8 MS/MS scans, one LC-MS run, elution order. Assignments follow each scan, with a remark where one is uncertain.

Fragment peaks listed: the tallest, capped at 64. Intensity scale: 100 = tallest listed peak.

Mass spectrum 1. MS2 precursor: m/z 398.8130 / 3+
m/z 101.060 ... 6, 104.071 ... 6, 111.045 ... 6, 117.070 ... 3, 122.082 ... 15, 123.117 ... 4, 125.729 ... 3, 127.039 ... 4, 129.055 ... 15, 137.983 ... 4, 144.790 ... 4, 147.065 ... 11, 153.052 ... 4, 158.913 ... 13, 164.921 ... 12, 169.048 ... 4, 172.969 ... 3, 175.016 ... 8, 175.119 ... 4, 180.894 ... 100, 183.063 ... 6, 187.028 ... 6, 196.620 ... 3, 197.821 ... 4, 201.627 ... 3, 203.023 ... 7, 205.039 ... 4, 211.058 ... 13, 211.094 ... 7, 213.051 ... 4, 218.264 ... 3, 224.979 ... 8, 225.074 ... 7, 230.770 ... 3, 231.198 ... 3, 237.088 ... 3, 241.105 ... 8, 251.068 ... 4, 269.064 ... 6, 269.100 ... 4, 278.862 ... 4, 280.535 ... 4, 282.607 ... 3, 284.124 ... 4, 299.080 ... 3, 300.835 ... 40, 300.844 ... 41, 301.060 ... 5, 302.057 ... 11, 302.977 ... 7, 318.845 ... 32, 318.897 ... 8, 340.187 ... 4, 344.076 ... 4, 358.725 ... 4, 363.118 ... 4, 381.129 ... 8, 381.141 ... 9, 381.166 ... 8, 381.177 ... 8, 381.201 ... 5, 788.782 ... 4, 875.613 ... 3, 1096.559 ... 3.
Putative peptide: unassigned

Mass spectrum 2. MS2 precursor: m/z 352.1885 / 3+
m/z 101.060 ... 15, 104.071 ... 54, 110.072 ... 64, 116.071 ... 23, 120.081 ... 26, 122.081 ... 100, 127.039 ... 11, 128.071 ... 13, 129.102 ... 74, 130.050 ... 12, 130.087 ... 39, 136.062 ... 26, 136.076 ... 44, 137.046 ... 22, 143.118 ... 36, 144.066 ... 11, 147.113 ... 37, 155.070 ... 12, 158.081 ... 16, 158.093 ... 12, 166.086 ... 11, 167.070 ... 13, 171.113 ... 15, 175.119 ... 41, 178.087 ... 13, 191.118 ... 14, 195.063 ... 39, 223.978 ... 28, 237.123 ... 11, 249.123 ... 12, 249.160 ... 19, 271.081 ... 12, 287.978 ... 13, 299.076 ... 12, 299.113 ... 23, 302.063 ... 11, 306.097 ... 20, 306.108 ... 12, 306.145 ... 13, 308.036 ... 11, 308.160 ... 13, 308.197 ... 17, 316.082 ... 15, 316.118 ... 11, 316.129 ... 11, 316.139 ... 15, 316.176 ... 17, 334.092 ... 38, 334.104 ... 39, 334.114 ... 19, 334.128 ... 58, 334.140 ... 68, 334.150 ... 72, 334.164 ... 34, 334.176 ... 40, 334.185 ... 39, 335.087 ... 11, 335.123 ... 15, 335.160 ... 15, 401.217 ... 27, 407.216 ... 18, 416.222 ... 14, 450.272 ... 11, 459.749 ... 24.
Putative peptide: none found

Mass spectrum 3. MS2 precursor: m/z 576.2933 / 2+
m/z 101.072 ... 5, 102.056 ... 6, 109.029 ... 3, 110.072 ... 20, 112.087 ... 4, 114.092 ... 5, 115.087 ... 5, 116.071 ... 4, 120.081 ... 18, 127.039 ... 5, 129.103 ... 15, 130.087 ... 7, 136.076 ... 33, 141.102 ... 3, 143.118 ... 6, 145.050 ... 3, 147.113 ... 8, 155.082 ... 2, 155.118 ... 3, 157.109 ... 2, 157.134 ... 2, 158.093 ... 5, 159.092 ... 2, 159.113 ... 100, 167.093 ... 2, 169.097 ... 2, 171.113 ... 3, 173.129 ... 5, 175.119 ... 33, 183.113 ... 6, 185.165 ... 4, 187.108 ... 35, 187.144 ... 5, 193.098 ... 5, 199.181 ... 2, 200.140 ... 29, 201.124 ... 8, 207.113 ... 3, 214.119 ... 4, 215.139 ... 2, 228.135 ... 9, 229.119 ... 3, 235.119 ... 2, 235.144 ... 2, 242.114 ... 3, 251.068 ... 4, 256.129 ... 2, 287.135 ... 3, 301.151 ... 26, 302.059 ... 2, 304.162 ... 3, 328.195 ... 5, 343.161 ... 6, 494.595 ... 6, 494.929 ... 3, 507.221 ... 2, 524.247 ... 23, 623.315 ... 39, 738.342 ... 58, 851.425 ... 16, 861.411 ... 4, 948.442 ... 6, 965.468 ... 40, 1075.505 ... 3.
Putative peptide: no confident match

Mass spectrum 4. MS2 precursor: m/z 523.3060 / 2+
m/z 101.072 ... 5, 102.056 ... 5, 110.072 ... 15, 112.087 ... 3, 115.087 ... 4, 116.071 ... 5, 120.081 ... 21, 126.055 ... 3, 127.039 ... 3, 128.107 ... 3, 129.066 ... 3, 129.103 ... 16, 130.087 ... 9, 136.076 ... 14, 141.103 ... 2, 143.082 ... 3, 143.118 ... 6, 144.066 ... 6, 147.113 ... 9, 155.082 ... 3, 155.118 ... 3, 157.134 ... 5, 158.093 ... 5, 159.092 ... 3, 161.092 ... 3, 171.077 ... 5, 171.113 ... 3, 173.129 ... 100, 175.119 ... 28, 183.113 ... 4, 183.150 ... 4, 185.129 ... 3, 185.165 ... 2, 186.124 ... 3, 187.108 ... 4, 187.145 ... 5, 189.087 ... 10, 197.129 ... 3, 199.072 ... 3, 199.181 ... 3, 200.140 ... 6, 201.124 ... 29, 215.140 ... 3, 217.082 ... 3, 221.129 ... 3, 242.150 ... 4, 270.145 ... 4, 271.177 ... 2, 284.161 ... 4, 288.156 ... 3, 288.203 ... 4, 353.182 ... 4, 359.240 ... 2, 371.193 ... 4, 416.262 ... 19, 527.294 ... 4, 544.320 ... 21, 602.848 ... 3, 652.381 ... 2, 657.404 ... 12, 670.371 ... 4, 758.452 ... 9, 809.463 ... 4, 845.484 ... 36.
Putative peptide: SLSTLQGALR
Match probability: 99%
PTMs: none
Ions assigned: 175.119 y1, 288.203 y2, 359.240 y3, 416.262 y4, 544.320 y5, 657.404 y6, 758.452 y7, 845.484 y8, 201.124 b2, 288.156 b3, 158.093 y1-NH3, 271.177 y2-NH3, 527.294 y5-NH3, 183.113 b2-H2O, 270.145 b3-H2O, 371.193 b4-H2O, 173.129 a2, 129.066 internal GA, 157.134 internal AL-CO, 161.092 internal ST-CO, 171.077 internal ST-H2O, 185.129 internal AL, 187.145 internal TL-CO, 189.087 internal ST, 197.129 internal TL-H2O, 215.140 internal TL, 242.150 internal LQ, 101.072 imm(Q), 112.087 imm(R-NH3)

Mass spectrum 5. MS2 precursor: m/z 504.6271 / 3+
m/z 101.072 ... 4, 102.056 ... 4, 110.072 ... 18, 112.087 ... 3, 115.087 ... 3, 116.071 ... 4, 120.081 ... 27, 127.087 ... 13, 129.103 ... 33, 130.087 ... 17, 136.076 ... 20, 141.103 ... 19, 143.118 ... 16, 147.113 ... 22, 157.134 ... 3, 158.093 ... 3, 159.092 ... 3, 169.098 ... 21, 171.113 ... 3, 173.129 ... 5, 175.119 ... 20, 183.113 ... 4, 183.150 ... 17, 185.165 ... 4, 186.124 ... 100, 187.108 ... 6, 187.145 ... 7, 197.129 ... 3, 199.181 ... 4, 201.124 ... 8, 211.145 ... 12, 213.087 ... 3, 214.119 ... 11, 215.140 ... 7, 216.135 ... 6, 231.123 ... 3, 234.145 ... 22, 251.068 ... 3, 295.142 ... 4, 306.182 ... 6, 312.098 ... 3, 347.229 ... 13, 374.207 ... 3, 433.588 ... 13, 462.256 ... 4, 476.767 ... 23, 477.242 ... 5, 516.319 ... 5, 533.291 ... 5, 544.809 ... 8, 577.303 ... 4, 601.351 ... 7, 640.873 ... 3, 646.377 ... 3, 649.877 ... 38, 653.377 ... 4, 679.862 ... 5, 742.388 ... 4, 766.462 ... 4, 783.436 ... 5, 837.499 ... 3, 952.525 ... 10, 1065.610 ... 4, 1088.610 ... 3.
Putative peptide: unassigned

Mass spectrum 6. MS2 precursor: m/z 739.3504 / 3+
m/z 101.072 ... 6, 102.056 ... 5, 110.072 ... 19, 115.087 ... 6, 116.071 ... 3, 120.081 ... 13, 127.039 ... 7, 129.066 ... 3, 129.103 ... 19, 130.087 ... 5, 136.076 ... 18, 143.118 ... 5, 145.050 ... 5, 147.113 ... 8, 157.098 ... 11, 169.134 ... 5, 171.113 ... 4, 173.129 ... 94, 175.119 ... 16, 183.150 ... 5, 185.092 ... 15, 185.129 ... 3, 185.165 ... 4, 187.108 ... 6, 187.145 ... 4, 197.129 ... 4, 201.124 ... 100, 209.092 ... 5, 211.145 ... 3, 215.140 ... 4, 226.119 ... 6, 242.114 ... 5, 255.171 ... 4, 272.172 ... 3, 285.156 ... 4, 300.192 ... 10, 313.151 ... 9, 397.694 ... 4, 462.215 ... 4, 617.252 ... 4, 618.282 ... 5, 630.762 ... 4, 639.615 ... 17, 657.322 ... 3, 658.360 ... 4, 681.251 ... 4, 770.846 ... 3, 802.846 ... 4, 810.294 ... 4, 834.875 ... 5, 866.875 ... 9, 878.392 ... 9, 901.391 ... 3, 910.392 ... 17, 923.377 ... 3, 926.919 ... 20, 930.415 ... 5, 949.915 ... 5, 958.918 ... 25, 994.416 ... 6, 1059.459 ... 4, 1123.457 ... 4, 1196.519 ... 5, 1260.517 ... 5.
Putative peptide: none found

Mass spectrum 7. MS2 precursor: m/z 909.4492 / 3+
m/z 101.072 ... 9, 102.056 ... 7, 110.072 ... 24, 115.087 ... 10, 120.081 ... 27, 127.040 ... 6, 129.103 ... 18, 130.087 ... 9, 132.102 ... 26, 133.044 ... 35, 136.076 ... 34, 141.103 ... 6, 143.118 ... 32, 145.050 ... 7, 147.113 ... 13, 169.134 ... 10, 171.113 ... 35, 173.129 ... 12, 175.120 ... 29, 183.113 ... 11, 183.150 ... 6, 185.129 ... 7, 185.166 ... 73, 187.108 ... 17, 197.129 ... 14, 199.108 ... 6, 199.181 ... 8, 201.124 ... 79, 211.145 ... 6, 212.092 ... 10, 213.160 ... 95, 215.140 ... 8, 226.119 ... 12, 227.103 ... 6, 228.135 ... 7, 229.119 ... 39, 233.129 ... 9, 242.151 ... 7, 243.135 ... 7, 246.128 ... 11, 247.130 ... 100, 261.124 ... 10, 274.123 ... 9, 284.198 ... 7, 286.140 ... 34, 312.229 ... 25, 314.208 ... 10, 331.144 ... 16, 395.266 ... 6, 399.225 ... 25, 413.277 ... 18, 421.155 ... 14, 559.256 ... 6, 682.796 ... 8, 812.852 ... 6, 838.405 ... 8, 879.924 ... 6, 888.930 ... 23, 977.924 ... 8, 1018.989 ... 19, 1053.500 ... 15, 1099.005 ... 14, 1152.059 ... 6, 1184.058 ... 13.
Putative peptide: VLVTPGHC[Carbamidomethyl]NVM[Oxidation]TVHNTPYC[Carbamidomethyl]LGLDI
Match probability: 90%
PTMs: carbamidomethylation on C8, oxidation on M11 and carbamidomethylation on C19
Ions assigned: 132.102 y1, 247.130 y2, 213.160 b2, 312.229 b3, 413.277 b4, 838.405 b15²⁺, 888.930 b16²⁺, 1018.989 b18²⁺, 1099.005 b19²⁺, 1184.058 b21²⁺, 229.119 y2-H2O, 399.225 y4-H2O, 395.266 b4-H2O, 879.924 b16-H2O²⁺, 185.166 a2, 143.118 internal LG-CO, 171.113 internal LG, 173.129 internal VT-CO, 183.113 internal VT-H2O, 199.108 internal TP, 201.124 internal VT, 233.129 internal PY-CO, 246.128 internal C[Carbamidomethyl]L-CO, 261.124 internal PY, 274.123 internal C[Carbamidomethyl]L, 284.198 internal LGL, 286.140 internal GLD, 314.208 internal LVT, 331.144 internal C[Carbamidomethyl]LG, 421.155 internal PYC[Carbamidomethyl], 110.072 imm(H), 133.044 imm(C(cam)), 136.076 imm(Y)

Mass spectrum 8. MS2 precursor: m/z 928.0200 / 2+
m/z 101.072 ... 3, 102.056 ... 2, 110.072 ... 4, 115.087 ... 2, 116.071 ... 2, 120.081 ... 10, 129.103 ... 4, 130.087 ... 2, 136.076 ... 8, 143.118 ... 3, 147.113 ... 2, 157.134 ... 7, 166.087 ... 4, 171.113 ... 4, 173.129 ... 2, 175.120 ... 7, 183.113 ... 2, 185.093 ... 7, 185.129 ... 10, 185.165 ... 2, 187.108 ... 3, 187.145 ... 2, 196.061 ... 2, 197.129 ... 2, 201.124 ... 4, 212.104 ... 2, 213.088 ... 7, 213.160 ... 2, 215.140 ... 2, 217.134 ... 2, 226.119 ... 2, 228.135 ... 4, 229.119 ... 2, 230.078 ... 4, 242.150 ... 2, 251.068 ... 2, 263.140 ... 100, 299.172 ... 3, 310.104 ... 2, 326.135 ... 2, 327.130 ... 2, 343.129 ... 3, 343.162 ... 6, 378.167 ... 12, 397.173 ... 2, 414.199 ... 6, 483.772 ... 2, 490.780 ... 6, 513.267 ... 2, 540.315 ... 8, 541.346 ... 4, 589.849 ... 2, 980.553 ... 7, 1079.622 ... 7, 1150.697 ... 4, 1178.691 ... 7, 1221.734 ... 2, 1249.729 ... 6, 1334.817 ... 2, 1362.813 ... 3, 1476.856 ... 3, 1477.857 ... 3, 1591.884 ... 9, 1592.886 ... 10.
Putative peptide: unidentified

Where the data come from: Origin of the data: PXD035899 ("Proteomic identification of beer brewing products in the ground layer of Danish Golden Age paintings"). Canvas samples extracted in GuHCl/TCEP/CAA/Tris at 80°C, LysC then trypsin digestion, C18 stage-tip cleanup; nanoLC C18 77 min gradient, DDA on Q Exactive HF (pilot top12, main top10) or Q Exactive HF-X. Sample details: material: painting ground layer (canvas). Proteolysis: trypsin. Instrument: Q Exactive HF, HCD.